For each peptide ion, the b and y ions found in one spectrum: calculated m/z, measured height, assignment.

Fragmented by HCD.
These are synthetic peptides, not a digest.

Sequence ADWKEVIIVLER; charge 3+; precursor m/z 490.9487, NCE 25
175.119 62 y1
187.071 35 b2
209.126 24 y3^2
258.661 116 y4^2
304.162 139 y2
315.203 111 y5^2
365.182 33 b6^2
371.745 16 y6^2
373.151 13 b3
417.246 690 y3
421.724 52 b7^2
478.266 42 b8^2
501.246 19 b4
516.314 999 y4
527.800 15 b9^2
549.848 16 y9^2
629.398 628 y5
630.288 64 b5
642.887 65 y10^2
700.401 33 y11^2
729.357 514 b6
742.482 47 y6
841.551 7 y7
842.441 628 b7
955.525 186 b8
970.593 15 y8
1054.593 21 b9

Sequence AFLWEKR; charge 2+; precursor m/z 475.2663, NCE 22
175.119 84 y1
219.113 639 b2
303.214 291 y2
309.672 78 y4^2
332.197 206 b3
366.214 999 y5^2
432.257 224 y3
439.748 375 y6^2
518.276 49 b4
618.336 786 y4
647.319 96 b5
731.420 624 y5
878.488 17 y6

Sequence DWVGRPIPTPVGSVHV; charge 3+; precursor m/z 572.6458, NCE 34
118.086 73 y1
255.145 999 y2
302.114 936 b2
307.656 60 b5^2
347.698 644 y7^2
354.214 82 y3
356.182 98 b6^2
398.222 19 y8^2
401.182 60 b3
412.724 42 b7^2
441.246 69 y4
446.748 27 y9^2
461.251 80 b8^2
498.267 460 y5
511.775 22 b9^2
560.301 8 b10^2
597.336 212 y6
614.305 150 b5
629.867 12 y12^2
658.378 302 y13^2
694.388 652 y7
707.912 421 y14^2
711.357 40 b6
795.436 57 y8
824.441 461 b7
892.489 82 y9
1022.542 153 b9
1102.625 14 y11

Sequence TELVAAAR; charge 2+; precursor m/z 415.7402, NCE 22
175.119 21 y1
231.098 944 b2
244.153 12 y5^2
246.156 28 y2
300.695 60 y6^2
317.193 97 y3
344.182 317 b3
365.216 8 y7^2
388.230 580 y4
443.250 57 b4
487.299 561 y5
514.287 10 b5
585.324 2 b6
600.383 999 y6
729.425 34 y7